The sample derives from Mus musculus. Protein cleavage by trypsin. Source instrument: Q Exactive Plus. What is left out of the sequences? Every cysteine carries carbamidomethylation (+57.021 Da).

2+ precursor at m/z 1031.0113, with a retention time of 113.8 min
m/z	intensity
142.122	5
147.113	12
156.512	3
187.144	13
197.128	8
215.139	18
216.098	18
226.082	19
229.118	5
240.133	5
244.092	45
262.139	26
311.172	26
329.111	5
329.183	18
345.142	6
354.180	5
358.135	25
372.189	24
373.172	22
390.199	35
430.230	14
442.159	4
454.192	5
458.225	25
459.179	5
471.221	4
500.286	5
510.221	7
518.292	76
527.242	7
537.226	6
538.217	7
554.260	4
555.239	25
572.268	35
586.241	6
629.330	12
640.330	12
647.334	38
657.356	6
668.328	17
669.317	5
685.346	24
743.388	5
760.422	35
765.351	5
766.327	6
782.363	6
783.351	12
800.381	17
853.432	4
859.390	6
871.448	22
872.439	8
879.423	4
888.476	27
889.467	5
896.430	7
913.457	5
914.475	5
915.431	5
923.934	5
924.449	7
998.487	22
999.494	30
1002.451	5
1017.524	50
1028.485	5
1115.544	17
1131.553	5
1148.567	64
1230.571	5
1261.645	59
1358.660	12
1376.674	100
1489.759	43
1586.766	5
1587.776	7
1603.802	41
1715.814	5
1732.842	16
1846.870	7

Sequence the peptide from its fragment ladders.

With a charge of 2+, the precursor at m/z 1031.0113 amounts to 2060.008 Da as a neutral molecule.

y fragments, read from the C-terminus, starting with one water and one proton (19.018):
y1 147.113: +128.095 = K
y2 262.139: +115.026 = D
y3 390.199: +128.060 = Q
y4 518.292: +128.093 = K
y5 647.334: +129.042 = E
y6 760.422: +113.088 = L/I
y7 888.476: +128.054 = Q
y8 1017.524: +129.048 = E
y9 1148.567: +131.043 = M
y10 1261.645: +113.078 = L/I
y11 1376.674: +115.029 = D
y12 1489.759: +113.085 = L/I
y13 1603.802: +114.043 = N
y14 1732.842: +129.040 = E
y15 1846.870: +114.028 = N
Subtracting the last y ion from MH+: 214.15 = a gap that may be L/I + T (this step gives no order)

b ions: N-terminus first, starting mass one proton (1.007):
b2 215.139: +214.132 = a gap that may be L/I + T (this step gives no order)
b3 329.183: +114.044 = N
b4 458.225: +129.042 = E
b5 572.268: +114.043 = N
b6 685.346: +113.078 = L/I
b7 800.381: +115.035 = D
b8 913.457: +113.076 = L/I

What the steps support is {214.132}NENLDLMEQLEKQDK; they leave the rest open. Any L could be I.

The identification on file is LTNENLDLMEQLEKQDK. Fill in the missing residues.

LT weighs 214.132, for the gap of 214.132.
Calculated mass 2060.010 Da; observed 2060.008 Da.

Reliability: 99%
Fragment assignments:
147.11 y1
187.14 a2
197.13 b2-18
215.14 b2
216.10 internal TN
226.08 internal NE-18
229.12 internal LD
244.09 internal NE
262.14 y2
311.17 b3-18
329.18 b3
345.14 internal TNE
358.14 internal NEN
372.19 y3-18
373.17 y3-17
390.20 y3
430.23 a4
458.23 b4
471.22 internal NENL
500.29 y4-18
518.29 y4
554.26 b5-18
555.24 b5-17
572.27 b5
629.33 y5-18
647.33 y5
657.36 a6
668.33 b6-17
685.35 b6
743.39 y6-17
760.42 y6
782.36 b7-18
783.35 b7-17
800.38 b7
871.45 y7-17
888.48 y7
896.43 b8-17
913.46 b8
915.43 y15-17^2
923.93 y15^2
1017.52 y8
1148.57 y9
1261.65 y10
1358.66 y11-18
1376.67 y11
1489.76 y12
1586.77 y13-17
1587.78 y13-17+i
1603.80 y13
1715.81 y14-17
1732.84 y14
1846.87 y15